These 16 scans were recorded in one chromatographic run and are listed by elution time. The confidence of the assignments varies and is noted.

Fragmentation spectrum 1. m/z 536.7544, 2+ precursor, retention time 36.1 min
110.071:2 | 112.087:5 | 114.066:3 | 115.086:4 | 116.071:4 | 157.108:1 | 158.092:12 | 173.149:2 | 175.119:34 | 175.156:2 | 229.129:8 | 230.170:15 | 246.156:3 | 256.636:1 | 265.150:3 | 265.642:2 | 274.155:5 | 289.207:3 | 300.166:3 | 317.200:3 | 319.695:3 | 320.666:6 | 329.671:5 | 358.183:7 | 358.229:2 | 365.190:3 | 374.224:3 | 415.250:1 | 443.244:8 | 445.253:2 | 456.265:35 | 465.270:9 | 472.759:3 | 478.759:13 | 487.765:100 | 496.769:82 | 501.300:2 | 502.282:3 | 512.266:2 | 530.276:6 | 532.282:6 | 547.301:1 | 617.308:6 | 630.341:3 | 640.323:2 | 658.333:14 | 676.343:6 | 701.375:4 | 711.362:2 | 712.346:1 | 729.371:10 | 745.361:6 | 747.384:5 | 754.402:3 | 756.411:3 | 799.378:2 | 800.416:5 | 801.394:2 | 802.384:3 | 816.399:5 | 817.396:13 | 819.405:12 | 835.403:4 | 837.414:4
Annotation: 175.119 (y1), 246.156 (y2), 445.253 (y4), 532.282 (y5), 317.200 (b1), 374.224 (b2), 157.108 (y1-18), 158.092 (y1-17), 229.129 (y2-17), 300.166 (y3-17), 329.671 (y7-98^2), 443.244 (b3-98), 530.276 (b4-98), 658.333 (b5-98), 729.371 (b6-98), 800.416 (b7-98), 289.207 (a1), 487.765 (parent-98^2), 112.087 (imm(R-17)), 230.170 (whole tag)
Ranked matches:
1. [TMT6plex]-SGS[Phospho]SQAAR (80%)
2. [TMT6plex]-S[Phospho]GSSQAAR (20%)
Measured neutral mass: 1071.494 Da

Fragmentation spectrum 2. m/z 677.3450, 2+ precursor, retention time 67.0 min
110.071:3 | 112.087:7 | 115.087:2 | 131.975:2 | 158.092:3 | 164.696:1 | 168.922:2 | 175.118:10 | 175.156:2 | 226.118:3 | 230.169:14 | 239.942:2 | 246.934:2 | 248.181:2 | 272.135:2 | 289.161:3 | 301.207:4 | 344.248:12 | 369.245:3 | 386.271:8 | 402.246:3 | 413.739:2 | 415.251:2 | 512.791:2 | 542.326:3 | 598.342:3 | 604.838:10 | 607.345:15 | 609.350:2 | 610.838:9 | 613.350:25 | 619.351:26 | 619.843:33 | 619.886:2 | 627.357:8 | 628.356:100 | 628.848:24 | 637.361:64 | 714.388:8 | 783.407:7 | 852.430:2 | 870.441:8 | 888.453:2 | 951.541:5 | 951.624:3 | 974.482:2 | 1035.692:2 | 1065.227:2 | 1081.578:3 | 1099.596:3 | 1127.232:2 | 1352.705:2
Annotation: 175.118 (y1), 289.161 (y3), 402.246 (y4), 627.357 (y6), 714.388 (y7), 386.271 (b1), 158.092 (y1-17), 272.135 (y3-17), 783.407 (y8-98), 870.441 (y9-98), 542.326 (b3-98), 512.791 (b8-98^2), 628.356 (parent-98^2), 112.087 (imm(R-17)), 230.169 (whole tag)
Ranked matches:
1. [TMT6plex]-RSS[Phospho]SPQLGGR (80%)
2. [TMT6plex]-RSSS[Phospho]PQLGGR (10%)
3. [TMT6plex]-RS[Phospho]SSPQLGGR (10%)
Measured neutral mass: 1352.675 Da

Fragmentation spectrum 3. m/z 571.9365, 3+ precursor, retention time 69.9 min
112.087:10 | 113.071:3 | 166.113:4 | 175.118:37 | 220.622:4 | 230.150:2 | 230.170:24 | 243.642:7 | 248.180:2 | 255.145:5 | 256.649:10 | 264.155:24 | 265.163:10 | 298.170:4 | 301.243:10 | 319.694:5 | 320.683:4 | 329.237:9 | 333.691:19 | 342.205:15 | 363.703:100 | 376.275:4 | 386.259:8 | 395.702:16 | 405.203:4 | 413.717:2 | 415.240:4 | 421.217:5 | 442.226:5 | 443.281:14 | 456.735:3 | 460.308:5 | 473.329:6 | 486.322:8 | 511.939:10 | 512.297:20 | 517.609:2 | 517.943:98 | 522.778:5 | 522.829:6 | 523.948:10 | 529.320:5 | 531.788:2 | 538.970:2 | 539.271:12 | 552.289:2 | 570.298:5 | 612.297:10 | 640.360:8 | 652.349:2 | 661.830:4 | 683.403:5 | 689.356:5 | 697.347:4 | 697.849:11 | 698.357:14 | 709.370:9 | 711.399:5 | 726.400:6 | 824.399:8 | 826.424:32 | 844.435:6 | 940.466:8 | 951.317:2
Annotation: 175.118 (y1), 166.113 (y2^2), 529.320 (y4), 265.163 (y4^2), 395.702 (y7^2), 329.237 (b1), 386.259 (b2), 443.281 (b3), 415.240 (y3-17), 512.297 (y4-17), 256.649 (y4-17^2), 726.400 (y7-64), 363.703 (y7-64^2), 640.360 (b5-98), 711.399 (b6-98), 826.424 (b7-98), 940.466 (b9-98), 301.243 (a1), 539.271 (parent-98^3), 112.087 (imm(R-17)), 230.170 (whole tag)
Ranked matches:
1. [TMT6plex]-VGGQS[Phospho]ADGGM[Oxidation]PTRR (99%)
Calculated monoisotopic mass: 1712.7868 Da | Error: +0.5 ppm | Measured neutral mass: 1712.788 Da | Stretches of unproven order: Q4-D7, G8-M10, P11-T12

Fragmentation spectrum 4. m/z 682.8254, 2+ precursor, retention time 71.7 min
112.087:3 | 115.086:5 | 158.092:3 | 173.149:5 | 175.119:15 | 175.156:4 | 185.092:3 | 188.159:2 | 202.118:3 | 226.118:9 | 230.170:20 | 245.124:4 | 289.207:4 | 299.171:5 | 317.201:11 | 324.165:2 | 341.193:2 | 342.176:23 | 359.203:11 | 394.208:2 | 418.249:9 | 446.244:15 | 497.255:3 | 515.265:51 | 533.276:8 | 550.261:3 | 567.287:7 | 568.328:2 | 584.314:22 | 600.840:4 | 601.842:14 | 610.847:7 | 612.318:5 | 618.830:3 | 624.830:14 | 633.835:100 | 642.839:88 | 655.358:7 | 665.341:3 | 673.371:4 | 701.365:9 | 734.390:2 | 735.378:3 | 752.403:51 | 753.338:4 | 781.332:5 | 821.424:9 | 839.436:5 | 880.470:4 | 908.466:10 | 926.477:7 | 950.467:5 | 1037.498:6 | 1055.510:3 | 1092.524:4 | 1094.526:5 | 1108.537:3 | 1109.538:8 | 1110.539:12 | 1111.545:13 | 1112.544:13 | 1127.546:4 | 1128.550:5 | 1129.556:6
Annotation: 175.119 (y1), 359.203 (y3), 584.314 (y5), 752.403 (y7), 317.201 (b1), 446.244 (b2), 781.332 (b5), 158.092 (y1-17), 245.124 (y2-17), 341.193 (y3-18), 342.176 (y3-17), 567.287 (y5-17), 734.390 (y7-18), 735.378 (y7-17), 821.424 (y8-98), 950.467 (y9-98), 515.265 (b3-98), 612.318 (b4-98), 908.466 (b7-98), 289.207 (a1), 418.249 (a2), 753.338 (a5), 633.835 (parent-98^2), 185.092 (internal PS), 226.118 (internal PQ), 394.208 (internal PAPQ), 112.087 (imm(R-17)), 230.170 (whole tag)
Ranked matches:
1. [TMT6plex]-SES[Phospho]PAPQPSR (99%)
Calculated monoisotopic mass: 1363.6336 Da | Error: +1.9 ppm | Measured neutral mass: 1363.636 Da | Stretches of unproven order: P4-A5, P6-Q7, P8-S9

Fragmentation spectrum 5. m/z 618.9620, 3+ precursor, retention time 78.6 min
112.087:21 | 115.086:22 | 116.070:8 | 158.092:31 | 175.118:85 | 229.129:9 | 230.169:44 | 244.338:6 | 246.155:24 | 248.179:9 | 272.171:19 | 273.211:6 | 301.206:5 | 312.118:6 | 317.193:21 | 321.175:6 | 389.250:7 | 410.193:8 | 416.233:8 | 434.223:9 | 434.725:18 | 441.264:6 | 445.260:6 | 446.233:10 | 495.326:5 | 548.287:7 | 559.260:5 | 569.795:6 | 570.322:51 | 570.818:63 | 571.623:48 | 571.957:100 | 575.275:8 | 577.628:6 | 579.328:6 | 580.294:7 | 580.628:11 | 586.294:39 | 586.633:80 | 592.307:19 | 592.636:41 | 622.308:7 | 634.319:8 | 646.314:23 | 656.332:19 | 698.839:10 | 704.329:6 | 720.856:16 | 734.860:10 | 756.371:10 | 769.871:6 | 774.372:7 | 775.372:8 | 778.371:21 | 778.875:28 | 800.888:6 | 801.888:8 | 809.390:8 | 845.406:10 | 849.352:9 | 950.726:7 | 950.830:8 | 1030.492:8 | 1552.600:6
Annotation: 175.118 (y1), 246.155 (y2), 317.193 (y3), 446.233 (y4), 575.275 (y5), 646.314 (y6), 774.372 (y7), 845.406 (y8), 1030.492 (y10), 622.308 (y12^2), 445.260 (b2), 158.092 (y1-17), 229.129 (y2-17), 656.332 (b11-98^2), 720.856 (b12-98^2), 586.294 (parent-98^3), 112.087 (imm(R-17)), 230.169 (whole tag), 586.633 (parent-98^3 isotope)
Ranked matches:
1. [TMT6plex]-NTS[Phospho]GRNAAQAEEAAR (95%)
Calculated monoisotopic mass: 1853.8584 Da | Error: +3.1 ppm | Measured neutral mass: 1853.864 Da | Stretches of unproven order: N1-T2, G4-R5, N6-A7

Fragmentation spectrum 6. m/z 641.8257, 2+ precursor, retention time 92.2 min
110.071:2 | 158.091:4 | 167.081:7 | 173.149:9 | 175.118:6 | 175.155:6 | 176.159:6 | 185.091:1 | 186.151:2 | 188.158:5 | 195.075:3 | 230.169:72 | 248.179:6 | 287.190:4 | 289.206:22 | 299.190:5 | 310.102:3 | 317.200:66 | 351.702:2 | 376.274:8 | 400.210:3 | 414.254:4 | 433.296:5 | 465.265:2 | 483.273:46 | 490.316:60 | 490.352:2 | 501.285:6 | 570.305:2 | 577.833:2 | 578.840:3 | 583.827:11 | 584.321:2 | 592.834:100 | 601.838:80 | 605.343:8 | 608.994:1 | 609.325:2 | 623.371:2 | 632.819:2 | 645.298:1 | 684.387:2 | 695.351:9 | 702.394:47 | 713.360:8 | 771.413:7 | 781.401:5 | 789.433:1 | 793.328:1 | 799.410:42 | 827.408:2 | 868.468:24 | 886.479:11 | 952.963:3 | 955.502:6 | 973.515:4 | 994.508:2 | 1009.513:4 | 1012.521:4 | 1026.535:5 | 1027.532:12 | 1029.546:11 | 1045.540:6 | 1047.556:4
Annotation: 376.274 (y1), 433.296 (y2), 490.316 (y3), 605.343 (y4), 702.394 (y5), 351.702 (y5^2), 317.200 (b1), 414.254 (b2), 793.328 (b5), 684.387 (y5-18), 771.413 (y6-98), 868.468 (y7-98), 483.273 (b3-98), 695.351 (b5-98), 289.206 (a1), 592.834 (parent-98^2), 632.819 (parent-18^2), 230.169 (whole tag)
Ranked matches:
1. [TMT6plex]-SPS[Phospho]PDGGK[TMT6plex] (99%)
Calculated monoisotopic mass: 1281.6372 Da | Error: -0.3 ppm | Measured neutral mass: 1281.637 Da | Stretches of unproven order: none

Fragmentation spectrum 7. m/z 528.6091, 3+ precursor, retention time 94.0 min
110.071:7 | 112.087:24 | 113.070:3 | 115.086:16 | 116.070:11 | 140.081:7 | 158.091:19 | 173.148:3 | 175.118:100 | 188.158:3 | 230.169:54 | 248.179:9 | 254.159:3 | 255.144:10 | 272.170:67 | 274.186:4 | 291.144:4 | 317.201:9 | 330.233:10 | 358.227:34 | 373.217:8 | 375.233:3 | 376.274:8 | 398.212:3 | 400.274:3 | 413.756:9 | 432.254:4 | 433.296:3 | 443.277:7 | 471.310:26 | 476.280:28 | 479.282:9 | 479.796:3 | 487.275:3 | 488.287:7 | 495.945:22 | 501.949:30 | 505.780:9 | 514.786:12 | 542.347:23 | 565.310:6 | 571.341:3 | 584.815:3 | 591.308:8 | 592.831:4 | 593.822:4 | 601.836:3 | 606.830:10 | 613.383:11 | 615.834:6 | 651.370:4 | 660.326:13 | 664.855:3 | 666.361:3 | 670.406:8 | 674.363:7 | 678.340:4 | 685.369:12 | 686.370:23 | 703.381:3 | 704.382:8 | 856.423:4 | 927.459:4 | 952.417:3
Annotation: 175.118 (y1), 274.186 (y2), 375.233 (y3), 476.280 (y4), 591.308 (y5), 358.227 (b1), 471.310 (b2), 542.347 (b3), 613.383 (b4), 670.406 (b5), 413.756 (b6^2), 158.091 (y1-17), 660.326 (y6-98), 505.780 (b8-98^2), 606.830 (b10-98^2), 330.233 (a1), 495.945 (parent-98^3), 112.087 (imm(R-17)), 230.169 (whole tag)
Ranked matches:
1. [TMT6plex]-QLAAGRS[Phospho]DTTVR (99%)
Calculated monoisotopic mass: 1582.8031 Da | Error: +1.5 ppm | Measured neutral mass: 1582.805 Da | Stretches of unproven order: none

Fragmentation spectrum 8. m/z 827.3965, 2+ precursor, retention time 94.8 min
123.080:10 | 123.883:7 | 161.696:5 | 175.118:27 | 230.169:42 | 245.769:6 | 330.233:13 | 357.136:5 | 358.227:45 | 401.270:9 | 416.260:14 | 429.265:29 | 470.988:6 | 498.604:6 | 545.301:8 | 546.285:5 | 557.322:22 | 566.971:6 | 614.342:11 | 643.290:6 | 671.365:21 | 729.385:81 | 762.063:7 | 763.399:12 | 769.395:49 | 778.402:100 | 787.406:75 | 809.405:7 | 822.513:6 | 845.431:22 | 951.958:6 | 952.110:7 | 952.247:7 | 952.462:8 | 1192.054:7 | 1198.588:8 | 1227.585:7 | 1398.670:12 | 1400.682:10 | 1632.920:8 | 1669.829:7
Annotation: 175.118 (y1), 416.260 (y3), 545.301 (y4), 729.385 (y6), 358.227 (b1), 429.265 (b2), 557.322 (b3), 614.342 (b4), 671.365 (b5), 330.233 (a1), 401.270 (a2), 778.402 (parent-98^2), 230.169 (whole tag)
Ranked matches:
1. [TMT6plex]-QAQGGSS[Phospho]PSEQLR (75%)
2. [TMT6plex]-QAQGGS[Phospho]SPSEQLR (15%)
Measured neutral mass: 1652.778 Da

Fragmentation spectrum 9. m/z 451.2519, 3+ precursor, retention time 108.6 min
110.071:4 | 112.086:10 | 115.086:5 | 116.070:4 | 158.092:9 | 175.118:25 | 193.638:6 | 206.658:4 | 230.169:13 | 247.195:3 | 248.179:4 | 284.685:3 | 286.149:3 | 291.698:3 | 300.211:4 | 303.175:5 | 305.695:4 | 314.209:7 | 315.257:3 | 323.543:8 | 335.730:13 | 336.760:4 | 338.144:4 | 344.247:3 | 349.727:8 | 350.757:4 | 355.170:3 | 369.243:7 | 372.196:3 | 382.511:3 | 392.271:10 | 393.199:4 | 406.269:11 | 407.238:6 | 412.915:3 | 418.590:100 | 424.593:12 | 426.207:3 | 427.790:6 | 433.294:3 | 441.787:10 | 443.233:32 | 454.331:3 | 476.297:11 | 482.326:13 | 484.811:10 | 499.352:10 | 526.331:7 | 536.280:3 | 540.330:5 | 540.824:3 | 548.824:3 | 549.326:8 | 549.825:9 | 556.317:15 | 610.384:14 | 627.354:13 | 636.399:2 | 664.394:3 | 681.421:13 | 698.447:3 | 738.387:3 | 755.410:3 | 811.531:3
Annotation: 175.118 (y1), 303.175 (y2), 193.638 (b1^2), 499.352 (b2), 314.209 (b3^2), 698.447 (b4), 349.727 (b4^2), 811.531 (b5), 406.269 (b5^2), 441.787 (b6^2), 158.092 (y1-17), 286.149 (y2-17), 372.196 (y3-98), 443.233 (y4-98), 556.317 (y5-98), 627.354 (y6-98), 755.410 (y7-98), 482.326 (b2-17), 610.384 (b3-17), 305.695 (b3-17^2), 681.421 (b4-17), 476.297 (b7-98^2), 540.330 (b8-98^2), 418.590 (parent-98^3), 112.086 (imm(R-17)), 230.169 (whole tag)
Ranked matches:
1. [TMT6plex]-RLQALAS[Phospho]QR (99%)
Calculated monoisotopic mass: 1350.7336 Da | Error: +0.2 ppm | Measured neutral mass: 1350.734 Da | Stretches of unproven order: none

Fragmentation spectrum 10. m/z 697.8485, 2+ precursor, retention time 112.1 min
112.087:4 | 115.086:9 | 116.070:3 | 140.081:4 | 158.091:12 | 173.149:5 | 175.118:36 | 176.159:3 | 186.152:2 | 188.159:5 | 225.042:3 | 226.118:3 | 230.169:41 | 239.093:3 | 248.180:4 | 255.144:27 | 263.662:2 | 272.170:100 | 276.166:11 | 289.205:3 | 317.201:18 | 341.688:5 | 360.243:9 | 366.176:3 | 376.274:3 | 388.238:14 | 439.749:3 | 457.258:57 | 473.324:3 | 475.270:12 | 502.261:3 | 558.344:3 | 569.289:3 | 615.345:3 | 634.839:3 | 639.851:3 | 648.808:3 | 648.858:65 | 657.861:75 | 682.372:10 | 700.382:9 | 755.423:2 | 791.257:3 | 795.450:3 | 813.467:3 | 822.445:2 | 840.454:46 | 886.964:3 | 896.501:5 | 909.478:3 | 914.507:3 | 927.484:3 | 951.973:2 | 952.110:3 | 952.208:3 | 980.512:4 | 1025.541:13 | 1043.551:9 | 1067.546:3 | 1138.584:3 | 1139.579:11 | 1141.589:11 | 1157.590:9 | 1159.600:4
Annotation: 175.118 (y1), 272.170 (y2), 502.261 (y4), 615.345 (y5), 840.454 (y7), 317.201 (b1), 388.238 (b2), 158.091 (y1-17), 255.144 (y2-17), 822.445 (y7-18), 909.478 (y8-98), 980.512 (y9-98), 457.258 (b3-98), 682.372 (b5-98), 795.450 (b6-98), 896.501 (b7-98), 1025.541 (b8-98), 289.205 (a1), 360.243 (a2), 648.858 (parent-98^2), 226.118 (internal PQ), 569.289 (internal PQLTE), 112.087 (imm(R-17)), 230.169 (whole tag)
Ranked matches:
1. [TMT6plex]-SAS[Phospho]PQLTEPR (99%)
Calculated monoisotopic mass: 1393.6806 Da | Error: +1.4 ppm | Measured neutral mass: 1393.682 Da | Stretches of unproven order: P4-Q5, T7-E8

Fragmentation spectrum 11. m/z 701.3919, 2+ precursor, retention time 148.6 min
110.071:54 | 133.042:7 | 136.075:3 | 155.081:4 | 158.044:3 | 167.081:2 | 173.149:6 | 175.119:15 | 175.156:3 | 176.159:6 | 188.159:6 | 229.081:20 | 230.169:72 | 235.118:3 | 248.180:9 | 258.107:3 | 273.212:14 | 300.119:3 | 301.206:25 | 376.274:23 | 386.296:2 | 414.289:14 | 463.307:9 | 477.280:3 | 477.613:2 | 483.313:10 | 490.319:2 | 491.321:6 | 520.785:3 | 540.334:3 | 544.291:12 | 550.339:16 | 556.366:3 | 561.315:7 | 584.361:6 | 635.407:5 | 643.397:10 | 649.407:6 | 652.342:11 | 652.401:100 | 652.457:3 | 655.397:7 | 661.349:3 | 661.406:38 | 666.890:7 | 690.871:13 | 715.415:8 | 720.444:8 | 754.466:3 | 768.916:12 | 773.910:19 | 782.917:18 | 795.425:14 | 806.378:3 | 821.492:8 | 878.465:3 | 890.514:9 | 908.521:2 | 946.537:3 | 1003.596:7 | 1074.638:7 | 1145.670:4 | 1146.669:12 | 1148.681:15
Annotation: 376.274 (y1), 463.307 (y2), 550.339 (y3), 649.407 (y4), 720.444 (y5), 821.492 (y6), 301.206 (b1), 414.289 (b2), 890.514 (y7-98), 1003.596 (y8-98), 483.313 (b3-98), 584.361 (b4-98), 655.397 (b5-98), 754.466 (b6-98), 273.212 (a1), 386.296 (a2), 652.401 (parent-98^2), 230.169 (whole tag)
Ranked matches:
1. [TMT6plex]-ALS[Phospho]TAVSSK[TMT6plex] (98%)
Calculated monoisotopic mass: 1400.7682 Da | Error: +0.8 ppm | Measured neutral mass: 1400.769 Da | Stretches of unproven order: none

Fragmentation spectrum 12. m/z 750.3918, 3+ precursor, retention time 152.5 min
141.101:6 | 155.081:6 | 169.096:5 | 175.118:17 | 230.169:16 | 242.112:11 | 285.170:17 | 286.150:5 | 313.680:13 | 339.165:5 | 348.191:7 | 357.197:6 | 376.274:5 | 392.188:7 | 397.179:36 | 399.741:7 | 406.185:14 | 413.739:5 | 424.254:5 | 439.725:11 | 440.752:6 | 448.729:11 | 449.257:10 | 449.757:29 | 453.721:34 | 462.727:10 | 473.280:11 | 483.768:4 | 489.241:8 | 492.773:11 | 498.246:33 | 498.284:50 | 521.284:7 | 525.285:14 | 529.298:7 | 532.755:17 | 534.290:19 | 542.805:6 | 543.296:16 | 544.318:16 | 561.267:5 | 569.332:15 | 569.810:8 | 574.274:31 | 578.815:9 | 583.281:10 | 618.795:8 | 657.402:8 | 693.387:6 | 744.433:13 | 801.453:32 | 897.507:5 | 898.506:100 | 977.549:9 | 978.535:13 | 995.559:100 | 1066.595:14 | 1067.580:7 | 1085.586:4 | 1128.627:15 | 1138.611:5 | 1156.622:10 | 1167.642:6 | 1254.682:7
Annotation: 175.118 (y1), 473.280 (y4), 544.318 (y5), 657.402 (y6), 744.433 (y7), 801.453 (y8), 898.506 (y9), 449.757 (y9^2), 995.559 (y10), 498.284 (y10^2), 1066.595 (y11), 1167.642 (y12), 1254.682 (y13), 406.185 (b5^2), 462.727 (b6^2), 498.246 (b7^2), 286.150 (y2-17), 440.752 (y9-18^2), 977.549 (y10-18), 978.535 (y10-17), 525.285 (y11-17^2), 569.332 (b3-98), 285.170 (b3-98^2), 313.680 (b4-98^2), 357.197 (b5-98^2), 397.179 (b5-18^2), 413.739 (b6-98^2), 453.721 (b6-18^2), 897.507 (b7-98), 449.257 (b7-98^2), 489.241 (b7-18^2), 492.773 (b8-98^2), 532.755 (b8-18^2), 1085.586 (b9-98), 543.296 (b9-98^2), 583.281 (b9-18^2), 1156.622 (b10-98), 578.815 (b10-98^2), 618.795 (b10-18^2), 141.101 (internal AP-28), 155.081 (internal PG), 169.096 (internal AP), 242.112 (internal PGS), 339.165 (internal PPGS), 230.169 (whole tag)
Ranked matches:
1. [TMT6plex]-RNS[Phospho]GSLASTAPPGSLAGIQR (98%)
Calculated monoisotopic mass: 2248.1528 Da | Error: +0.3 ppm | Measured neutral mass: 2248.154 Da | Stretches of unproven order: R1-S5, G17-Q19

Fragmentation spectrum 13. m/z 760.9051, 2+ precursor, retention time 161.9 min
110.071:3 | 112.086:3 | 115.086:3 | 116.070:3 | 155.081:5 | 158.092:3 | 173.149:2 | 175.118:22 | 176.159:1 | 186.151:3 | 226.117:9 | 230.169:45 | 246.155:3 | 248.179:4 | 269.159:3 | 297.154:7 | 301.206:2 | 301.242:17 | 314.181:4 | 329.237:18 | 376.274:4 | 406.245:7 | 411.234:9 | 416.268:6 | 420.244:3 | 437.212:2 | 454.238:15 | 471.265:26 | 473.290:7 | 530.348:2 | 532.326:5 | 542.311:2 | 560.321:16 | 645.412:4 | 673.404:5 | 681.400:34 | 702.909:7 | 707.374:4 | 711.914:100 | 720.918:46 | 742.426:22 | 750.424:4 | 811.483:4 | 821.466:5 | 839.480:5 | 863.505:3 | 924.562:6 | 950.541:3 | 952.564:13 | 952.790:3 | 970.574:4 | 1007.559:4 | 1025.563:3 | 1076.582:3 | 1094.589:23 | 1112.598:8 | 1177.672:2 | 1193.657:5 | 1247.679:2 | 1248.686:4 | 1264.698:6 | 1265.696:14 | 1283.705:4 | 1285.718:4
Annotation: 175.118 (y1), 246.155 (y2), 471.265 (y5), 681.400 (y7), 329.237 (b1), 416.268 (b2), 473.290 (b3), 560.321 (b4), 673.404 (b5), 158.092 (y1-17), 454.238 (y5-17), 750.424 (y8-98), 863.505 (y9-98), 950.541 (y10-98), 1007.559 (y11-98), 1094.589 (y12-98), 542.311 (b4-18), 742.426 (b6-98), 839.480 (b7-98), 952.564 (b8-98), 1177.672 (b11-98), 301.242 (a1), 532.326 (a4), 645.412 (a5), 711.914 (parent-98^2), 155.081 (internal PG), 226.117 (internal PGA), 297.154 (internal PGAA), 112.086 (imm(R-17)), 230.169 (whole tag)
Ranked matches:
1. [TMT6plex]-VSGSIS[Phospho]PLPGAAR (99%)
Calculated monoisotopic mass: 1519.7962 Da | Error: -0.4 ppm | Measured neutral mass: 1519.796 Da | Stretches of unproven order: P7-L8, P9-A11

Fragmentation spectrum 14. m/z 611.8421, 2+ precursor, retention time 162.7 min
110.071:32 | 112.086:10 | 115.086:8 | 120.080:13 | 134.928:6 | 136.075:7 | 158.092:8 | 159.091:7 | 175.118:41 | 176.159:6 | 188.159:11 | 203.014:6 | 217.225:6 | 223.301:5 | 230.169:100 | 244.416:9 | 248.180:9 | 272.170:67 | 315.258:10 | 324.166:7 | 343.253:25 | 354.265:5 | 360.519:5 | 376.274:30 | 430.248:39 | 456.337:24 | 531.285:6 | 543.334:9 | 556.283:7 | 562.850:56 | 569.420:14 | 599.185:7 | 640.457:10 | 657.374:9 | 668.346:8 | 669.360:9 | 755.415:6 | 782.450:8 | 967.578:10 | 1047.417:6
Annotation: 175.118 (y1), 272.170 (y2), 343.253 (b1), 456.337 (b2), 569.420 (b3), 640.457 (b4), 158.092 (y1-17), 556.283 (y6-98), 669.360 (y7-98), 782.450 (y8-98), 315.258 (a1), 562.850 (parent-98^2), 112.086 (imm(R-17)), 230.169 (whole tag)
Ranked matches:
1. [TMT6plex]-IILASGS[Phospho]PR (90%)
2. [TMT6plex]-IILAS[Phospho]GSPR (10%)
Calculated monoisotopic mass: 1221.6685 Da | Error: +0.9 ppm | Measured neutral mass: 1221.670 Da | Stretches of unproven order: S5-S7

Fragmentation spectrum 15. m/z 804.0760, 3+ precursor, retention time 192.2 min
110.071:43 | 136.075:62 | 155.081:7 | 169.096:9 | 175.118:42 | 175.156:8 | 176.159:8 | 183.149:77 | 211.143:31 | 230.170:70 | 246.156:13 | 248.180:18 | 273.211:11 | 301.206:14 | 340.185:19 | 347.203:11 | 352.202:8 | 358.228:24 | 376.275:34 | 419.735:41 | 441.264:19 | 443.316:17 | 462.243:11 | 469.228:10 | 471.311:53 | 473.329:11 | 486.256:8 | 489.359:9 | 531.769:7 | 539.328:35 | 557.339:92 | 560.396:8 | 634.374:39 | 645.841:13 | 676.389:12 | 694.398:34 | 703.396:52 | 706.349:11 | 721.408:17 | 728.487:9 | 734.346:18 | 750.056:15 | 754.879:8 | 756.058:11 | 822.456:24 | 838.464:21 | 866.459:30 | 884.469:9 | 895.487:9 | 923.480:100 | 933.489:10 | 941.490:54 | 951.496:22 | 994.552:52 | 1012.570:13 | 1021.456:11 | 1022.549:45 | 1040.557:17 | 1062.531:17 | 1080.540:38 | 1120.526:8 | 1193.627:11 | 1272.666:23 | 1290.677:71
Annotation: 175.118 (y1), 246.156 (y2), 347.203 (y3), 557.339 (y5), 694.398 (y6), 822.456 (y7), 951.496 (y8), 1080.540 (y9), 1193.627 (y10), 1290.677 (y11), 645.841 (y11^2), 301.206 (b1), 358.228 (b2), 471.311 (b3), 634.374 (b4), 1021.456 (b7), 1120.526 (b8), 539.328 (y5-18), 676.389 (y6-18), 933.489 (y8-18), 1062.531 (y9-18), 531.769 (y9-18^2), 1272.666 (y11-18), 703.396 (b5-98), 866.459 (b6-98), 923.480 (b7-98), 1022.549 (b8-98), 273.211 (a1), 443.316 (a3), 183.149 (internal PI-28), 211.143 (internal PI), 340.185 (internal PIE), 469.228 (internal PIEE), 734.346 (internal PIEEQH), 110.071 (imm(H)), 136.075 (imm(Y)), 230.170 (whole tag)
Ranked matches:
1. [TMT6plex]-AGLYS[Phospho]YGVPIEEQHPITAR (99%)
Calculated monoisotopic mass: 2409.1933 Da | Error: +5.3 ppm | Measured neutral mass: 2409.206 Da | Stretches of unproven order: S5-G7, P15-I16

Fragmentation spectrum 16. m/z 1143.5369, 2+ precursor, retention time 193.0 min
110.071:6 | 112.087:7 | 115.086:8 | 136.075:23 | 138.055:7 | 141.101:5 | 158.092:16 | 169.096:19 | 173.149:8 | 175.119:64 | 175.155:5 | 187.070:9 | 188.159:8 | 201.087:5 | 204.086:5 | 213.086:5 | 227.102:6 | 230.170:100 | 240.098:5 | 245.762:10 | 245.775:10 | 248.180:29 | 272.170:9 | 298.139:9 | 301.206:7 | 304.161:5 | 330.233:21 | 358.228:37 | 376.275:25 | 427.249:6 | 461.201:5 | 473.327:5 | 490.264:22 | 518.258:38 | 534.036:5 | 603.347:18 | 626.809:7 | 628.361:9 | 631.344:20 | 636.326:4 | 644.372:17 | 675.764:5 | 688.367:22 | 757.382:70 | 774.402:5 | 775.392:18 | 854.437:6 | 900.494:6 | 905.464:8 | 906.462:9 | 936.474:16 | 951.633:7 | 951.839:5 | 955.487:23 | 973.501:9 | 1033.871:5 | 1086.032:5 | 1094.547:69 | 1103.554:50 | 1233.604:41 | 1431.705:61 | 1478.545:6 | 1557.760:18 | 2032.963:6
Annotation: 175.119 (y1), 304.161 (y2), 644.372 (y6), 936.474 (y8), 1233.604 (y11), 1431.705 (y13), 358.228 (b1), 518.258 (b2), 631.344 (b3), 688.367 (b4), 158.092 (y1-17), 1557.760 (y15-98), 757.382 (b5-98), 854.437 (b6-98), 955.487 (b7-98), 330.233 (a1), 490.264 (a2), 603.347 (a3), 1094.547 (parent-98^2), 141.101 (internal PA-28), 169.096 (internal PA), 201.087 (internal AE), 298.139 (internal PAE), 461.201 (internal PAEY), 112.087 (imm(R-17)), 136.075 (imm(Y)), 230.170 (whole tag)
Ranked matches:
1. [TMT6plex]-QC[Carbamidomethyl]LGS[Phospho]PTPAEYEAVVAER (70%)
2. [TMT6plex]-QC[Carbamidomethyl]LGSPT[Phospho]PAEYEAVVAER (25%)
Measured neutral mass: 2285.059 Da

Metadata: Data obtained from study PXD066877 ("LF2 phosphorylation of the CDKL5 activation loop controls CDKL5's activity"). The sample was obtained from Chlamydomonas reinhardtii. Conditions of this sample: method: TMT 6-plex, Q Exactive Plus. Proteolysis was carried out with trypsin. Method used for fragmentation: HCD.